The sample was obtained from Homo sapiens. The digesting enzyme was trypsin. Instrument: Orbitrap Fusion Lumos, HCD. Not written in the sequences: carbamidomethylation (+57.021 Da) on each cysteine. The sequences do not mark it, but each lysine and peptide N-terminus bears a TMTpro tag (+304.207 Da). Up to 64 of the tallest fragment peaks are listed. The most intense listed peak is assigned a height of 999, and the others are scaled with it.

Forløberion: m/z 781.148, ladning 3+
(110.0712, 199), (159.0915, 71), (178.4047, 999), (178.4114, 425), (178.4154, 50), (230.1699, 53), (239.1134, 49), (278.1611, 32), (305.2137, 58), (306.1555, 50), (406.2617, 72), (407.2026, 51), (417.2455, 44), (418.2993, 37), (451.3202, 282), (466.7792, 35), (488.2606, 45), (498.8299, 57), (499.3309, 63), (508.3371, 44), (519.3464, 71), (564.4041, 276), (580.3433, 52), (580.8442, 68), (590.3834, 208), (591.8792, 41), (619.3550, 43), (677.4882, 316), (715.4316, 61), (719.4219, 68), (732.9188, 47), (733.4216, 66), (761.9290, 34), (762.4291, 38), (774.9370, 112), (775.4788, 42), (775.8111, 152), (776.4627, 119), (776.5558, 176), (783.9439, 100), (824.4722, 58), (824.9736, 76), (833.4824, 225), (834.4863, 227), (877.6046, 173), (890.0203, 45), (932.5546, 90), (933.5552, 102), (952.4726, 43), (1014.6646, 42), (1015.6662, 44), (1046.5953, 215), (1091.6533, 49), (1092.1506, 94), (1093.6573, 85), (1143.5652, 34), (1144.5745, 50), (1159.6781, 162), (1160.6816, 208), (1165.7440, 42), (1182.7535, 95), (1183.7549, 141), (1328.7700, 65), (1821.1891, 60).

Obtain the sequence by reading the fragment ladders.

Charge 3+ and m/z 781.148 put the neutral mass of the precursor at 2340.422 Da.

Reading from the C-terminal end, the y series starts at water plus a proton (19.018):
y1 451.3202: +432.3024 = K(+304.21)
y2 564.4041: +113.0839 = L/I
y3 677.4882: +113.0841 = L/I
y4 776.5558: +99.0676 = V
y5 877.6046: +101.0488 = T
y6 1014.6646: +137.0600 = H
y8 1182.7535: +168.0889 = a mass that would fit A + P
How far from the last y ion to MH+? 1158.68 = a gap that this step does not resolve

b ladder, starting at 1.007 for a proton, read from the N-terminus:
b1 406.2617: +405.2544 = T with the terminal +304.21
b2 519.3464: +113.0847 = L/I
b3 590.3834: +71.0370 = A
b4 776.4627: +186.0793 = W
b5 833.4824: +57.0197 = G
b6 932.5546: +99.0722 = V
b7 1046.5953: +114.0407 = N
b8 1159.6781: +113.0828 = L/I

The steps fix TLAWGVNL[gap 168.0889]HTVLLK, where a mass stands for residues that they leave open. Leu and Ile weigh the same, so both are written L.

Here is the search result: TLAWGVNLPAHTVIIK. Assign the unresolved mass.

168.0889 = PA (calculated 168.090)
Peptide mass: 2340.418 Da (calculated).

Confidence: 0.99
Identified fragments: immonium H = 110.0712, immonium W = 159.0915, internal-HT = 239.1134, tag ion = 305.2137, internal-PAH = 306.1555, b1 = 406.2617, internal-PAHT = 407.2026, y1 = 451.3202, y6-H2O²⁺ = 498.8299, y6-H2O²⁺ M+1 = 499.3309, b2 = 519.3464, y2 = 564.4041, b3 = 590.3834, y8²⁺ = 591.8792, internal-PAHTVI = 619.3550, y3 = 677.4882, b11²⁺ = 732.9188, b11²⁺ M+1 = 733.4216, parent-NH3³⁺ = 775.4788, b4 = 776.4627, y4 = 776.5558, b5 = 833.4824, b5 M+1 = 834.4863, y5 = 877.6046, b6 = 932.5546, b6 M+1 = 933.5552, y6 = 1014.6646, y6 M+1 = 1015.6662, b7 = 1046.5953, b8 = 1159.6781, b8 M+1 = 1160.6816, y8 = 1182.7535